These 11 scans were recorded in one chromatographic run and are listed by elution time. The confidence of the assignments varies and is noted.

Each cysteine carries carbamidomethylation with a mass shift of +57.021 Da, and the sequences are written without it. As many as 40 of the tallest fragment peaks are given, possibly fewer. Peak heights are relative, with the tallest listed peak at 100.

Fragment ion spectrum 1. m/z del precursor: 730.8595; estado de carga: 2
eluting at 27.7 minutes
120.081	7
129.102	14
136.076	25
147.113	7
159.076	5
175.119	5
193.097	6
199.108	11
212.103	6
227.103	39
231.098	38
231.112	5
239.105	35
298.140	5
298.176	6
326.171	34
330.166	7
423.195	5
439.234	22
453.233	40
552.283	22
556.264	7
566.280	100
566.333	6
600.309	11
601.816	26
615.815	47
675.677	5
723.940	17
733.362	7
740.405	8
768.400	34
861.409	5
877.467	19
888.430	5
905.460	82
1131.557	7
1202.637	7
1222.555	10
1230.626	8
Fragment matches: 231.098 -> y2, 330.166 -> y3, 556.264 -> y5, 861.409 -> y8, 600.309 -> b6, 768.400 -> b8, 905.460 -> b9, 453.233 -> b9^2, 1131.557 -> b11, 566.280 -> b11^2, 1230.626 -> b12, 615.815 -> b12^2, 888.430 -> b9-NH3, 740.405 -> a8, 877.467 -> a9, 199.108 -> internal PE-CO, 227.103 -> internal PE, 326.171 -> internal PEV
Top candidate: RGESGLPAHPEVPD, probable
Mods: none
From protein: LIM domain kinase 1 (LIMK1, P53667)
Order not fixed by the main ion series: R1-L6, P7-A8, P10-E11, P13-D14

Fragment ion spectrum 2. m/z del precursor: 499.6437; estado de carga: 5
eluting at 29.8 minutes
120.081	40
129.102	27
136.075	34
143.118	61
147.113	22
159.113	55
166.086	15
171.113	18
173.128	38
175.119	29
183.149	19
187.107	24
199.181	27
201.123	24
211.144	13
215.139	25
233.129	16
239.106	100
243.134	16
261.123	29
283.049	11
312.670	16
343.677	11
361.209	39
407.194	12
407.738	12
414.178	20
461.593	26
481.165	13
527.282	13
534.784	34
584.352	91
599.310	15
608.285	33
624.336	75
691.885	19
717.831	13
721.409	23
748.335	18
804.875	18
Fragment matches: 175.119 -> y1, 717.831 -> y13^2, 608.285 -> y17^3, 171.113 -> b2, 143.118 -> a2
Top candidate: GLSVSIDPPHGPPGCGTEHSHTVR, possible

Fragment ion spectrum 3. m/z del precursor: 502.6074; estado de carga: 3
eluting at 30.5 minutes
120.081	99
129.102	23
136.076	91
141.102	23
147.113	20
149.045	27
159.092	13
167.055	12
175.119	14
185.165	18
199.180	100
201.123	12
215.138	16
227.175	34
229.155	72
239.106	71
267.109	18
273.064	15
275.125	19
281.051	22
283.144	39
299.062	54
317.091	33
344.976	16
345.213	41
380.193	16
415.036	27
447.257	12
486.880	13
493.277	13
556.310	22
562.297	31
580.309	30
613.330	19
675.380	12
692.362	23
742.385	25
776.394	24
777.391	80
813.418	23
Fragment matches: 147.113 -> y1, 742.385 -> y7, 813.418 -> y8, 267.109 -> b2, 380.193 -> b3, 493.277 -> b4, 580.309 -> b5, 129.102 -> y1-H2O, 562.297 -> b5-H2O, 675.380 -> b6-H2O
Top candidate: HELLSLASSNHLGK, probable
Mods: none
From protein: Eukaryotic translation initiation factor 3 subunit H (EIF3H, O15372)
Order not fixed by the main ion series: H1-E2, S8-G13

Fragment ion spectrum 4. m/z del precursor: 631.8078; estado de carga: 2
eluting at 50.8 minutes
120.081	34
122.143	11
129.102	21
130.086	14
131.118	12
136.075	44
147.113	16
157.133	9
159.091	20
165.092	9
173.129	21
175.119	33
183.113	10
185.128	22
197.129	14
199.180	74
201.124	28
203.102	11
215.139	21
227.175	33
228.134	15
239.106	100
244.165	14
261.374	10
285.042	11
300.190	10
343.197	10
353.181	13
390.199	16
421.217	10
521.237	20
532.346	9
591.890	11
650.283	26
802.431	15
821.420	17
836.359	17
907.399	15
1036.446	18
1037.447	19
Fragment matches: 147.113 -> y1, 390.199 -> y3, 521.237 -> y4, 650.283 -> y5, 836.359 -> y6, 907.399 -> y7, 1036.446 -> y8, 227.175 -> b2, 129.102 -> y1-H2O, 130.086 -> y1-NH3, 199.180 -> a2, 159.091 -> immonium W, 1037.447 -> y8 13C
Top candidate: ILEAWEMNEK, confident
Mods: none
From protein: Serine/threonine-protein phosphatase 6 regulatory subunit 3 (PPP6R3, Q5H9R7)
Order not fixed by the main ion series: N8-E9

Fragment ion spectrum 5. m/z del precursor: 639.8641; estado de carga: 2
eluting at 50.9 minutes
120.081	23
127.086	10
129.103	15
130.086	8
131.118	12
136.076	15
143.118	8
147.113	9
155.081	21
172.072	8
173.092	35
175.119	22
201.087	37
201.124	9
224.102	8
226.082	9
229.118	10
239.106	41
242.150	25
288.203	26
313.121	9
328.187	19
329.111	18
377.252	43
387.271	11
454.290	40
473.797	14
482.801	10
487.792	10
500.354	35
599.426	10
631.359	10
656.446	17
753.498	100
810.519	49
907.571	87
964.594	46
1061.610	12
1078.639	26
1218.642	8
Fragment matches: 175.119 -> y1, 288.203 -> y2, 387.271 -> y3, 500.354 -> y4, 599.426 -> y5, 656.446 -> y6, 753.498 -> y7, 377.252 -> y7^2, 810.519 -> y8, 907.571 -> y9, 454.290 -> y9^2, 964.594 -> y10, 482.801 -> y10^2, 1078.639 -> y11, 201.087 -> b2, 1061.610 -> y11-NH3, 173.092 -> a2, 127.086 -> internal GP-CO, 155.081 -> internal GP, 172.072 -> internal NG
Top candidate: AENGPGPGVLVLR, confident
Mods: none
From protein: Insulin-like growth factor 1 receptor (IGF1R, P08069)
Order not fixed by the main ion series: A1-E2

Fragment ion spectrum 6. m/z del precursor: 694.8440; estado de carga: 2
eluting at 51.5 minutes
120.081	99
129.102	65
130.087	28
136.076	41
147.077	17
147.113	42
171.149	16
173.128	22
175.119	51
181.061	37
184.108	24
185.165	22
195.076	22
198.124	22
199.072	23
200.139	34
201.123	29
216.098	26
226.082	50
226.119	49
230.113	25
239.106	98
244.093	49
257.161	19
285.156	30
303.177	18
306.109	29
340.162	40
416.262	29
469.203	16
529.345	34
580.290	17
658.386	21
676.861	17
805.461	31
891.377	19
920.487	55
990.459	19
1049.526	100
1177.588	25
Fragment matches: 175.119 -> y1, 303.177 -> y2, 416.262 -> y3, 529.345 -> y4, 658.386 -> y5, 805.461 -> y6, 920.487 -> y7, 1049.526 -> y8, 1177.588 -> y9, 340.162 -> b3, 469.203 -> b4, 580.290 -> y9-H2O^2, 195.076 -> b2-NH3, 184.108 -> a2, 198.124 -> internal PQ-CO, 226.119 -> internal PQ, 120.081 -> immonium F
Top candidate: NPQEDFELIQR, confident
Mods: none
From protein: Mitogen-activated protein kinase kinase kinase kinase 3 (MAP4K3, Q8IVH8)
Order not fixed by the main ion series: N1-P2

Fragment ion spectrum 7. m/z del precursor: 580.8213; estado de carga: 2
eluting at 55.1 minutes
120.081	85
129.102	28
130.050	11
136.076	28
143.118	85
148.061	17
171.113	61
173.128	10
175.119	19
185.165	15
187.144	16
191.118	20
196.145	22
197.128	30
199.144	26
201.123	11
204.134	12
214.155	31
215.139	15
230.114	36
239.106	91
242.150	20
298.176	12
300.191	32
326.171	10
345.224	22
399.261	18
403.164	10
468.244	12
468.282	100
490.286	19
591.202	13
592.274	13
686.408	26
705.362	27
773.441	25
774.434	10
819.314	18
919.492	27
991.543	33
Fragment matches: 204.134 -> y2, 592.274 -> y5, 705.362 -> y6, 919.492 -> y8, 242.150 -> b2, 129.102 -> y1-H2O, 326.171 -> b3-NH3, 214.155 -> a2
Top candidate: QITLLECVGK, probable
Mods: only the fixed ones
From protein: Activin receptor type-1 (ACVR1, Q04771)
Order not fixed by the main ion series: Q1-I2, T3-L4, E6-V8, G9-K10

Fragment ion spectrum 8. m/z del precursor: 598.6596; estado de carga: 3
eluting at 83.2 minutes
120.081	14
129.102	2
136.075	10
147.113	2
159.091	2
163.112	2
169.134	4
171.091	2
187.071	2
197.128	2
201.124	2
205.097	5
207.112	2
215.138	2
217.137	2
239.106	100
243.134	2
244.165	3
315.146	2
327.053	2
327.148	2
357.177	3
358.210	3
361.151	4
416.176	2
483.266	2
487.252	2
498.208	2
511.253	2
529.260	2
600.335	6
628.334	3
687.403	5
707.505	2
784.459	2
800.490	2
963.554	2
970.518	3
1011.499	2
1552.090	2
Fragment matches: 147.113 -> y1, 244.165 -> y2, 358.210 -> y3, 487.252 -> y4, 600.335 -> y5, 784.459 -> y7, 970.518 -> y9, 416.176 -> b4, 529.260 -> b5, 628.334 -> b6, 129.102 -> y1-H2O, 171.091 -> y3-NH3^2, 511.253 -> b5-H2O
Top candidate: QGTEIVPVGEALLENPK, probable
Mods: none
Order not fixed by the main ion series: Q1-E4, P7-V8, G9-E10, A11-L12

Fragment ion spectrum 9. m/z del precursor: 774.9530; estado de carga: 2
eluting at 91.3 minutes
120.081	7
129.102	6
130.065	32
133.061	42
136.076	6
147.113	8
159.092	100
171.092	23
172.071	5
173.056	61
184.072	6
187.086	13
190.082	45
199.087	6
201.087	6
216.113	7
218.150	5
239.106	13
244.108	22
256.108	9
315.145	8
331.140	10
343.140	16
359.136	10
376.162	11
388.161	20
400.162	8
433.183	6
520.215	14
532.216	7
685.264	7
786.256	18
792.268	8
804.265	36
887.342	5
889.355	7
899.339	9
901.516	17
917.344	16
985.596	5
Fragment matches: 147.113 -> y1, 218.150 -> y2, 985.596 -> y9, 201.087 -> b2, 129.102 -> y1-H2O
Top candidate: AEILHEIAVLELAK, probable
Mods: none
From protein: Serine/threonine-protein kinase 17B (STK17B, O94768)
Order not fixed by the main ion series: A1-E2, I3-H5, E6-L12

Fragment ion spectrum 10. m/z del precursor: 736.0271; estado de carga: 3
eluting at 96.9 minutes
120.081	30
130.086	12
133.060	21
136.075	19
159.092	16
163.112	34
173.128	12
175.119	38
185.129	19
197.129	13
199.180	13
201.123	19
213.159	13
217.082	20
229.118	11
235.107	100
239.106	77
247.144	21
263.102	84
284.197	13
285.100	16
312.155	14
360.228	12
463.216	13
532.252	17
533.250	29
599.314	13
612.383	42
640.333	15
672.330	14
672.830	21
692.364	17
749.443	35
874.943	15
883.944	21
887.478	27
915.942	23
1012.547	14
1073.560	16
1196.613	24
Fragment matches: 175.119 -> y1, 612.383 -> y5, 749.443 -> y6, 1196.613 -> y10, 672.330 -> y11^2, 915.942 -> y16^2, 263.102 -> b2, 463.216 -> b4, 640.333 -> y11-CH4SO^2, 883.944 -> y16-CH4SO^2, 235.107 -> a2, 173.128 -> internal LS-CO, 201.123 -> internal LS, 217.082 -> internal SE, 120.081 -> immonium F, 672.830 -> y11^2 13C
Top candidate: DFLSEASIM(ox)GQFDHPNIIR, probable
Mods: oxidation on M9
Order not fixed by the main ion series: D1-F2, E5-I8, G10-D13, P15-I18

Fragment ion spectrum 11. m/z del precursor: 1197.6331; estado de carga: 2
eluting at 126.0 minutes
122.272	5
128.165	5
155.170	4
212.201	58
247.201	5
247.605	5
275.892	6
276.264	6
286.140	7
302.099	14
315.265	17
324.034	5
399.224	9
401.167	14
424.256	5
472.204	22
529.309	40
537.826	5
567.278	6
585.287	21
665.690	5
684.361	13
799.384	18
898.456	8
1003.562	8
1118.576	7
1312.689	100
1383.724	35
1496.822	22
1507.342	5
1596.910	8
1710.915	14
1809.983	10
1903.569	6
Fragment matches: 529.309 -> y5, 1003.562 -> y9, 1118.576 -> y10, 1312.689 -> y12, 1383.724 -> y13, 1496.822 -> y14, 1710.915 -> y16, 1809.983 -> y17, 302.099 -> b3, 401.167 -> b4, 472.204 -> b5, 585.287 -> b6, 684.361 -> b7, 799.384 -> b8, 898.456 -> b9, 567.278 -> b6-H2O, 286.140 -> internal DAV, 399.224 -> internal ALVD
Top candidate: DDAVALVDVIAPPDFVLDSPIGR, confident
Mods: none
From protein: Peroxisomal acyl-coenzyme A oxidase 3 (ACOX3, O15254)
Order not fixed by the main ion series: D1-A3, F15-D18, S19-R23

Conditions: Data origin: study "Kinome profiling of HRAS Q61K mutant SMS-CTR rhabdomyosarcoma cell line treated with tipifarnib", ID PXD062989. Derived from Homo sapiens. Conditions of this sample: strain: SMS-CTR; material: rhabdomyosarcoma cell line; genotype: HRAS Q61K mutant; extract: multiplexed kinase inhibitor bead enrichment. Protease: trypsin. How were the spectra acquired? On Q Exactive HF, using HCD.